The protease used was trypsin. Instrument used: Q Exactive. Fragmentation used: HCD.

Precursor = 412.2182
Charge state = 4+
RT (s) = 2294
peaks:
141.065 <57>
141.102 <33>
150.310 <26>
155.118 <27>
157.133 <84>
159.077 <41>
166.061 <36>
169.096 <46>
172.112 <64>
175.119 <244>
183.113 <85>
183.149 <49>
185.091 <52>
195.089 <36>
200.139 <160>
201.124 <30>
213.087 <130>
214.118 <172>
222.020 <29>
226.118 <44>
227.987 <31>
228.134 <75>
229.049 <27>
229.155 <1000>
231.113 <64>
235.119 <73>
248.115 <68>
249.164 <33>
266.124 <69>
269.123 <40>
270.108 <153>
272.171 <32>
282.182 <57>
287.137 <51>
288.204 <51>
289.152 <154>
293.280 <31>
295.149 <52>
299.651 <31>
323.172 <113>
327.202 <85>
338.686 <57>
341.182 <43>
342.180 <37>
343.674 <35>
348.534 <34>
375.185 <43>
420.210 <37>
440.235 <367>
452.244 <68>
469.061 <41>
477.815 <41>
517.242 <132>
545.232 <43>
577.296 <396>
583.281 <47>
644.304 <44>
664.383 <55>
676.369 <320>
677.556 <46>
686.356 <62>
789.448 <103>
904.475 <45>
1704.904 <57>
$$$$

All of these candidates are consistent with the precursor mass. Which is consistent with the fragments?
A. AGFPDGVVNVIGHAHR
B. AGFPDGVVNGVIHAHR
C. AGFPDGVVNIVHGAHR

C = AGFPDGVVNIVHGAHR. b and y ions matched in the spectrum: 7 for A, 5 for B and 9 for C.

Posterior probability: 99%
Fragment annotation: 175.12 y1; 440.24 y4; 577.30 y5; 289.15 y5^2; 676.37 y6; 338.69 y6^2; 789.45 y7; 545.23 b6; 644.30 b7; 295.15 y2-17; 517.24 a6; 266.12 int HGA; 270.11 int PDG; 327.20 int VNI